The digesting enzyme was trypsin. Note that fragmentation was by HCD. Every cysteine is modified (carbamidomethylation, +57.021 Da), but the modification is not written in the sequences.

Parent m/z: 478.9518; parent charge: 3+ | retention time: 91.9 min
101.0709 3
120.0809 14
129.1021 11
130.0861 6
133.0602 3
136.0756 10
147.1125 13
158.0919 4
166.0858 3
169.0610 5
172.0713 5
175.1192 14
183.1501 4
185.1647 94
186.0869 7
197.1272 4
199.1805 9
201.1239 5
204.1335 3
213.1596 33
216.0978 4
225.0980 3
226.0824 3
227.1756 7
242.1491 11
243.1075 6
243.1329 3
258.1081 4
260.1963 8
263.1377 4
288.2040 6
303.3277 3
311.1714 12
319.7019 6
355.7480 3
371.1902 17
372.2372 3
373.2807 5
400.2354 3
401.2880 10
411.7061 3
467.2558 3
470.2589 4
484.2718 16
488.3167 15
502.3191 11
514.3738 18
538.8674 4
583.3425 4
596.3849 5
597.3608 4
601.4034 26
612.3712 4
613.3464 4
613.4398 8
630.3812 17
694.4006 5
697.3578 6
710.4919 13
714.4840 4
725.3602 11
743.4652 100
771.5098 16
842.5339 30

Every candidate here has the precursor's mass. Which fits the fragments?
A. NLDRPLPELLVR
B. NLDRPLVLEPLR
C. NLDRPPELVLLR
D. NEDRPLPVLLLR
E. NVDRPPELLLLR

D: NEDRPLPVLLLR.

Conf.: 99%
Marked peaks:
y1-17	158.09
y1	175.12
a2	216.10
b2-18	226.08
y2	288.20
y6(2+)	355.75
y3	401.29
b7(2+)	411.71
y4	514.37
y9(2+)	538.87
y10(2+)	596.38
y5	613.44
y6	710.49
b6	725.36